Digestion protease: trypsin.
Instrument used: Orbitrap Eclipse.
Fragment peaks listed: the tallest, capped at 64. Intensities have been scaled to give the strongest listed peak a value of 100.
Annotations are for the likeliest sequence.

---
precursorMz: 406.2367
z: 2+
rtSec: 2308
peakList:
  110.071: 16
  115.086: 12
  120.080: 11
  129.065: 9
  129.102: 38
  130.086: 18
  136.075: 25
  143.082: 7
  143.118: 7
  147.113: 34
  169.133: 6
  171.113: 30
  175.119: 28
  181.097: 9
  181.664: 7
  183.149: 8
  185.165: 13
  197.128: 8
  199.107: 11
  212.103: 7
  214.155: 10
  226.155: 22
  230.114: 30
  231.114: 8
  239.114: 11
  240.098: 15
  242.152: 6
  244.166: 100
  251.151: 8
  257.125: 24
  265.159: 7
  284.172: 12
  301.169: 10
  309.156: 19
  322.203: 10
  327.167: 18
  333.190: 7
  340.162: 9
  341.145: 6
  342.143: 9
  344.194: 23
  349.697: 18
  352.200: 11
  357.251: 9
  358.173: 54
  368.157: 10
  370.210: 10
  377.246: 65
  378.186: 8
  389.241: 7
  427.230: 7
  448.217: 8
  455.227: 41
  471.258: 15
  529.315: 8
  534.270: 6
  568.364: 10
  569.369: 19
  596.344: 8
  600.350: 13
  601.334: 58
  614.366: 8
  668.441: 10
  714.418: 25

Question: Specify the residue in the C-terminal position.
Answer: Lysine, symbol K.

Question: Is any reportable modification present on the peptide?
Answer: No reportable modification.

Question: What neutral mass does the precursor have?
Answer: 810.459 Da, the result of (m/z minus 1.00728) times 2.

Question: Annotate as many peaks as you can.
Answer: y1 +K 147.113, y2 +P 244.166, y3 +I 357.251, y6 +TQQ 714.418, b2 +PT 199.107, b3 +Q 327.167, b4 +Q 455.227, y1-H2O 129.102, y1-NH3 130.086, y2-H2O 226.155, y5-NH3 596.344, b2-H2O 181.097, b3-H2O 309.156, a2 171.113, a4 427.230, internal TQQ-H2O 340.162, internal TQQ 358.173, internal QQI 370.210, internal TQQI 471.258

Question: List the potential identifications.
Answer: PTQQIPK, 0.99

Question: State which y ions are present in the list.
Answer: y1, y2, y3 and y6.

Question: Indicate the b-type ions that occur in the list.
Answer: b2, b3 and b4.

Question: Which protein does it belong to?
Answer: Diacylglycerol acyltransferase/mycolyltransferase Ag85B (fbpB, P9WQP1), residues 233 to 239.